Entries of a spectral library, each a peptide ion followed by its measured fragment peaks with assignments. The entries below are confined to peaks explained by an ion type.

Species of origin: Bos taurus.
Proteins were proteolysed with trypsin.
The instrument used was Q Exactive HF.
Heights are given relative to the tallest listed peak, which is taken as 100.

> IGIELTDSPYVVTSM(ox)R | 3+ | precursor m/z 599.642
136.075	55	immonium Y
143.118	15	a2
171.112	11	b2
173.129	13	int VT-CO
175.118	36	y1
197.127	9	int LT-H2O
201.122	12	int VT
215.139	17	int LT
233.128	22	int PY-CO
261.122	12	int PY
322.154	9	y2
345.185	13	y3-CH4SO
409.186	32	y3
413.240	17	b4
446.236	54	y4-CH4SO
484.747	10	y8++
510.232	100	y4
545.303	76	y5-CH4SO
609.301	97	y5
644.371	37	y6-CH4SO
708.367	47	y6
811.420	24	b8-H2O
829.423	27	b8
968.491	8	y8
1089.544	21	b10
Confidence: very strong

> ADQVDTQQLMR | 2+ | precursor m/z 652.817
101.071	91	immonium Q
159.077	29	a2
175.119	85	y1
187.072	24	b2
244.092	27	int DQ
306.160	28	y2
315.130	65	b3
419.247	27	y3
547.303	24	y4
675.362	20	y5
776.405	48	y6
874.416	26	y7-NH3
891.432	100	y7
990.499	50	y8
Confidence: very strong

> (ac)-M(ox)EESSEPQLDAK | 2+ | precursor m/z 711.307
129.102	12	y1-H2O
190.053	100	b1
218.150	16	y2
226.119	16	int PQ
259.092	31	int EE
319.095	34	b2
333.176	13	y3
448.134	15	b3
454.230	20	int PQLD
671.371	88	y6
887.435	19	y8
974.474	27	y9
1232.553	14	y11
Confidence: very strong

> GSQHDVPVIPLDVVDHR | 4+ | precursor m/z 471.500
175.119	47	y1
312.177	100	y2
326.170	28	int PLD
361.166	33	b7++
427.203	12	y3
475.756	68	y8++
525.202	28	b5
624.270	40	b6
740.365	51	y6
820.391	42	b8
853.459	21	y7
950.492	16	y8
Confidence: very strong